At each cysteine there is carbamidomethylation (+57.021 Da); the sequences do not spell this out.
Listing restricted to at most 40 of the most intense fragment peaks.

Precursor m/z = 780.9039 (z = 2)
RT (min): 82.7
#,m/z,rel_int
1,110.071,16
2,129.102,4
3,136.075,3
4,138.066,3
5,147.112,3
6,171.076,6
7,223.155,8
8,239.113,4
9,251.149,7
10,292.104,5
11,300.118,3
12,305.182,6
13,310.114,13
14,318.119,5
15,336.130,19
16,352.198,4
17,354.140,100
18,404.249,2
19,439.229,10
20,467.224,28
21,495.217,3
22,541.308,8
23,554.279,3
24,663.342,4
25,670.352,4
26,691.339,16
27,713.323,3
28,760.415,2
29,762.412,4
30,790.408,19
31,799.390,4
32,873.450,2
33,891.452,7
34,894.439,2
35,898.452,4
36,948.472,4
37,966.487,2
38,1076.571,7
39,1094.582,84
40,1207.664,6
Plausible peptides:
  DTHIPVVEEHVTGK (very strong)
Formula: C68H109N19O23
Explained intensity: 84%
Cleavages seen: 9 of 13
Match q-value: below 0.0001
Residues the ladder does not order: D1-H3, P5-V6, T12-G13
Annotation:
m/z 110.07: immonium H
m/z 129.10: y1-H2O
m/z 147.11: y1
m/z 223.16: int HI-CO
m/z 239.11: int TH
m/z 251.15: int HI
m/z 305.18: y3
m/z 336.13: b3-H2O
m/z 352.20: int THI
m/z 354.14: b3
m/z 404.25: y4
m/z 439.23: a4
m/z 467.22: b4
m/z 495.22: int VEEH
m/z 541.31: y5
m/z 554.28: int PVVEE
m/z 663.34: b6
m/z 670.35: y6
m/z 691.34: int PVVEEH
m/z 762.41: b7
m/z 799.39: y7
m/z 873.45: b8-H2O
m/z 891.45: b8
m/z 898.45: y8
m/z 1076.57: y10-H2O
m/z 1094.58: y10
m/z 1207.66: y11

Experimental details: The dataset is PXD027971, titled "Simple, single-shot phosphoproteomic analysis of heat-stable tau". The study's record names Macaca mulatta and Rattus norvegicus. Sample conditions: material: dorsolateral prefrontal cortex; time: 15.5 years of age; age group: young; extract: heat-stable fraction, total lysate (unenriched). Proteolytic enzyme: trypsin. Note that the instrument was Q Exactive.